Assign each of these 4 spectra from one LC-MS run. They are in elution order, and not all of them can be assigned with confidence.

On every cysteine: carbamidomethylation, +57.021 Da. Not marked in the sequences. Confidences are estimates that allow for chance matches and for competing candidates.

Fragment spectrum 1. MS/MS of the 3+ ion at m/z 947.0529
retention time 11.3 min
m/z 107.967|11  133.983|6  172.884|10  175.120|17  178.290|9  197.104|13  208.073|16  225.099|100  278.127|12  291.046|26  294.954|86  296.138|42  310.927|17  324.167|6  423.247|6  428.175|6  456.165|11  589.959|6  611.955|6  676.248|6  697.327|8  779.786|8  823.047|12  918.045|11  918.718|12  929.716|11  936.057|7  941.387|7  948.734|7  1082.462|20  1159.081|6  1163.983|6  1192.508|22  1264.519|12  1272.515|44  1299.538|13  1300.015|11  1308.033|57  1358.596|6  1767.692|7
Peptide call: SHACGYSNSSGCGRPQNASSSCQSHR
Certainty: 0.90
Source protein: Filaggrin-2 (FLG2, Q5D862)
Location: 277-302
Assignments:
- 225.099: b2
- 1308.033: y24^2
- 1272.515: y23^2
- 296.138: b3
- 1192.508: y22^2
- 1082.462: y20^2
- 175.120: y1
- 1299.538: y24-NH3^2
- 197.104: a2
- 278.127: b3-H2O
- 456.165: b4
- 918.045: y25^3
- 941.387: prec-NH3^3
- 676.248: b6
- 1163.983: y21^2
- 428.175: a4
- 1358.596: y12

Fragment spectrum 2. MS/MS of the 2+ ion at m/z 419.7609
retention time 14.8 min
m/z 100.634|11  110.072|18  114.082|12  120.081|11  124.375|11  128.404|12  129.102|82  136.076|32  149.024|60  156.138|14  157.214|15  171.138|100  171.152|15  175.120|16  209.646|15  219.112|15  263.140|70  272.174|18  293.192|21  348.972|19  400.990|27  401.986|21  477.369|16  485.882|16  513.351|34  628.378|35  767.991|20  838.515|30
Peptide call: unassigned

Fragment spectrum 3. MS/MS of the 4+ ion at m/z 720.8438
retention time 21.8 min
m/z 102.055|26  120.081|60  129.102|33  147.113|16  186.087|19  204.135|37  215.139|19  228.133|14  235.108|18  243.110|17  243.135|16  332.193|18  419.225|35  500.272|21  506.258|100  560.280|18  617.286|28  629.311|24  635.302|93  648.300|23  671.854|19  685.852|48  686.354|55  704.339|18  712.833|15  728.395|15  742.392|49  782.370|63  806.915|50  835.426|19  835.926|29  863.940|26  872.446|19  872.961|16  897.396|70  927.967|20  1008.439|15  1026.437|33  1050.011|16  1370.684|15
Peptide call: LEKEIETYHNLLEGGQEDFESSGAGK
Certainty: 0.99
Source protein: Keratin, type I cytoskeletal 9 (KRT9, P35527)
Location: 447-472
Assignments:
- 506.258: y6
- 635.302: y7
- 897.396: y9
- 782.370: y8
- 120.081: immonium F
- 686.354: b11^2 13C
- 806.915: b13^2
- 742.392: b6
- 685.852: b11^2
- 204.135: y2
- 419.225: y5
- 129.102: y1-H2O
- 1026.437: y10
- 835.926: b14^2 13C
- 617.286: y7-H2O
- 863.940: b15^2
- 102.055: immonium E
- 629.311: b10^2
- 500.272: b4
- 927.967: b16^2
- 215.139: a2
- 186.087: GQ internal
- 835.426: b14^2
- 332.193: y4
- 243.110: GGQ internal
- 147.113: y1
- 243.135: b2
- 1050.011: b18^2
- 228.133: NL internal

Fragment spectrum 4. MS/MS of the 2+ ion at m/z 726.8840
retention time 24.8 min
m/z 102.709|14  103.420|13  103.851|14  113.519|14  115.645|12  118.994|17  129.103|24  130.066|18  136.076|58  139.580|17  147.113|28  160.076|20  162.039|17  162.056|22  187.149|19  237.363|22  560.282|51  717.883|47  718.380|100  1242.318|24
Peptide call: no confident match

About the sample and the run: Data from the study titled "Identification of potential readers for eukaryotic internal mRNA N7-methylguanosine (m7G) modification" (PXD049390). Taxon: Homo sapiens. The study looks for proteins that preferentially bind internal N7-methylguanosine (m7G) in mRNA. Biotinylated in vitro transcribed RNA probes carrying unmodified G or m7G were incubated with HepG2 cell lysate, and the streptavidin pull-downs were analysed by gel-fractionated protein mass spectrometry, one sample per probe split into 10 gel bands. Streptavidin bead pull-downs eluted in LDS buffer, short SDS-PAGE cut into 10 bands, in-gel trypsin digestion; nanoLC-MS/MS (NanoAcquity, Luna C18) on Orbitrap Fusion Lumos, data-dependent acquisition. Sample conditions: strain: HepG2; material: cell lysate; extract: biotinylated RNA probe streptavidin pull-down; fraction: gel band 10. enzyme=trypsin. Which instrument? Orbitrap Fusion Lumos.